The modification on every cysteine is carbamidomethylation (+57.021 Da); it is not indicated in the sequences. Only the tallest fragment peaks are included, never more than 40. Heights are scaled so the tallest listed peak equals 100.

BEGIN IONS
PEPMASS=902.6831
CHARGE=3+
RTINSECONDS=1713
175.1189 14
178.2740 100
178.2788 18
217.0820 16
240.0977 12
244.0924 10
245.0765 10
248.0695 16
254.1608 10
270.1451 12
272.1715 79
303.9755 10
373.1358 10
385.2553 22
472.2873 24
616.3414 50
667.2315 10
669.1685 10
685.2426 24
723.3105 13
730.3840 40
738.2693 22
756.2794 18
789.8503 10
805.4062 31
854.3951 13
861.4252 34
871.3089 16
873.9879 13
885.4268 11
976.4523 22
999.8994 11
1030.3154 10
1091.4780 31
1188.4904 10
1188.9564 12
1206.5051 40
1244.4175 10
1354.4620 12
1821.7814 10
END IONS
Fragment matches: y1 175.1189, b2 217.0820, int(QD) 244.0924, int(DE) 245.0765, y2-H2O 254.1608, y2 272.1715, int(DEQ) 373.1358, y3 385.2553, y4 472.2873, y6 616.3414, b7-H2O 667.2315, b7 685.2426, y7 730.3840, b8-H2O 738.2693, b8 756.2794, y8 861.4252, b9 871.3089, y9 976.4523, y10 1091.4780, y11-H2O 1188.4904, y11 1206.5051, b12 1244.4175, b13-H2O 1354.4620
Call: SEGD(-h2o)EGQADEDEQQDDDMNGSSLPR [0.50] / SEGDE(-h2o)GQADEDEQQDDDMNGSSLPR [0.30]
Organism: Saccharomyces cerevisiae

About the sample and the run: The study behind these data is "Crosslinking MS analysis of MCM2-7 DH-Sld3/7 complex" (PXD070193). Sample from Saccharomyces cerevisiae. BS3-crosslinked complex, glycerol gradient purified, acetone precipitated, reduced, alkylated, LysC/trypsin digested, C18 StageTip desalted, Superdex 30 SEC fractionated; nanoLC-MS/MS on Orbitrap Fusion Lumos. The sample: run type: fraction series; material: purified MCM2-7 double hexamer-Sld3/Sld7 protein complex; treatment: BS3 crosslinking; dose: 5 mM BS3; extract: tryptic peptides, size exclusion enriched crosslinked peptides; fraction: SEC fraction 8. Digestion: trypsin. Source instrument: Orbitrap Fusion Lumos.